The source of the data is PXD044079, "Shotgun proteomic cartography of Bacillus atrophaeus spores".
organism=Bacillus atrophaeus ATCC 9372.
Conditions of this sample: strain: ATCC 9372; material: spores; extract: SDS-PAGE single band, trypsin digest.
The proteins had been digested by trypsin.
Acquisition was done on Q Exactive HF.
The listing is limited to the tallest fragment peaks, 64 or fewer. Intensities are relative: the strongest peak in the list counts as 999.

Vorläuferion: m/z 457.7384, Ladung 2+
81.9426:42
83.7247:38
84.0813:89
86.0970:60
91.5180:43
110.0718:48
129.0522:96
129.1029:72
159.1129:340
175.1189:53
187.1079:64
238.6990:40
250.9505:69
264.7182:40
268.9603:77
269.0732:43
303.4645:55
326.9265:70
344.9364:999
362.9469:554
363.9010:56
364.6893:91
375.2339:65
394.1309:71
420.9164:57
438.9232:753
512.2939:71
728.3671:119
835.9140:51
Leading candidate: SVSEHSIR, probability 0.99
Modified residues: none; Chemical formula: C37H63N13O14; Error: +0.5 ppm; Explained intensity: 22%; Bond coverage: 4 of 7; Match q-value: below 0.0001
Fragment assignments:
m/z 86.10: imm(L/I)
m/z 110.07: imm(H)
m/z 159.11: a2
m/z 175.12: y1
m/z 187.11: b2
m/z 364.69: y6²⁺
m/z 375.23: y3
m/z 512.29: y4
m/z 728.37: y6